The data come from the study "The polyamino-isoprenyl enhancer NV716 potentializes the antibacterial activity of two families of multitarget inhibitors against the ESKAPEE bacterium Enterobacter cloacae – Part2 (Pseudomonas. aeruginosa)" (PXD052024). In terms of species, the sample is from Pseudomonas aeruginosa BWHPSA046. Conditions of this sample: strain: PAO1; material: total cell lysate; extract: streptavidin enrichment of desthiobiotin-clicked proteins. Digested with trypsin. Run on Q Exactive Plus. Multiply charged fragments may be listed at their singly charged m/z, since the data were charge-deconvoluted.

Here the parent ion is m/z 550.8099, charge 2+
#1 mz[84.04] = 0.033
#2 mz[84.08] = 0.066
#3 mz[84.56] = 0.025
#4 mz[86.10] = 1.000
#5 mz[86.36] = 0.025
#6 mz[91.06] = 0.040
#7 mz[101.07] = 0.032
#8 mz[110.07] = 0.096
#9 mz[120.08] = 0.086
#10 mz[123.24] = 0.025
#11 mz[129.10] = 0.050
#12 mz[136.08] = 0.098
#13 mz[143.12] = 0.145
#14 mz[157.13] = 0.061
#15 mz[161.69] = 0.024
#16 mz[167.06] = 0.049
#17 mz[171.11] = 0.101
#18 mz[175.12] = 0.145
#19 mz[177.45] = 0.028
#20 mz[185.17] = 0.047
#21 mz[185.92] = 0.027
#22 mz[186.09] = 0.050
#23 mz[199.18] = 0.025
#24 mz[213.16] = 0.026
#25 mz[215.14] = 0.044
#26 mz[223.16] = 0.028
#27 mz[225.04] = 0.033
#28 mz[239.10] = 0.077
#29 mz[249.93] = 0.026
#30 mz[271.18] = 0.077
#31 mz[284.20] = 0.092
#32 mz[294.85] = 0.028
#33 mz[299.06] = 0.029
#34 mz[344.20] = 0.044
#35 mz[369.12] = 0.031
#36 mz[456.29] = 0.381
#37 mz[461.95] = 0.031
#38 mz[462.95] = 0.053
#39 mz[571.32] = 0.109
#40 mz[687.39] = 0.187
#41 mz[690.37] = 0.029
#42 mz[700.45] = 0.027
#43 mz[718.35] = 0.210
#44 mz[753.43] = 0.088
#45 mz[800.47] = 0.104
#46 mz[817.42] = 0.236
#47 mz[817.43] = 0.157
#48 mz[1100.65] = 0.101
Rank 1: LGIVM[Oxidation]DPIAR, probability 99%
PTMs: oxidation on M5 | Elemental formula: C48H85N13O14S | Precursor error: -0.7 ppm | From protein: Glutathione synthetase (gshB, Q9I697) | Species: Pseudomonas aeruginosa | Observed mass: 1099.605 Da | Order taken from the database: L1-G2, P7-A9
Annotation: 86.10 -> L/I immonium, 143.12 -> a2, 171.11 -> b2, 175.12 -> y1, 185.17 -> int IV-28, 213.16 -> int IV, 284.20 -> b3, 456.29 -> y4, 571.32 -> y5, 718.35 -> y6, 753.43 -> y7-64, 817.43 -> y7